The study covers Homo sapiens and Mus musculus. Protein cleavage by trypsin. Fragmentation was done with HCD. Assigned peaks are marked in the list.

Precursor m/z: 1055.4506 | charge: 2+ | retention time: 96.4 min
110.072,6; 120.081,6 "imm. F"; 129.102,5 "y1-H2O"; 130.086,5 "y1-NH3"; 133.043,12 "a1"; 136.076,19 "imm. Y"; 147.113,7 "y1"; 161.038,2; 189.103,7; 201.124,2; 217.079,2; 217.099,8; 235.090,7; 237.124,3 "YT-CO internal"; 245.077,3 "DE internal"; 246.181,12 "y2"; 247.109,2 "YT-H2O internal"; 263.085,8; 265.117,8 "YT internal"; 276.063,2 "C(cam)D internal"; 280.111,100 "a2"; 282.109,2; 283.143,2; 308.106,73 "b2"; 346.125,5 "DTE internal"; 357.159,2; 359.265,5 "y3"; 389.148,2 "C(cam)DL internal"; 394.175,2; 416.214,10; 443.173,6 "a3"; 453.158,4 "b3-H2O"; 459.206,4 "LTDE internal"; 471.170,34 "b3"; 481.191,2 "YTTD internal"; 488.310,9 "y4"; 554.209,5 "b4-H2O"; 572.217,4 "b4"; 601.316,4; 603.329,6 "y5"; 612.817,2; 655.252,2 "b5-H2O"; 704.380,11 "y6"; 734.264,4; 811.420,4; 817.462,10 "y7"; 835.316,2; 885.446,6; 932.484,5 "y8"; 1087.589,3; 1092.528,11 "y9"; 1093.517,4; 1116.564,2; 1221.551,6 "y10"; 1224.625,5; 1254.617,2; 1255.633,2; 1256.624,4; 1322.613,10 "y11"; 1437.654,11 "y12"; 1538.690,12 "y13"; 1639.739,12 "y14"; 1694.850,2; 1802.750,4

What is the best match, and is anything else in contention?
C(cam)FYTTDTEC(cam)DLTDEIVK
Est. probability: 99%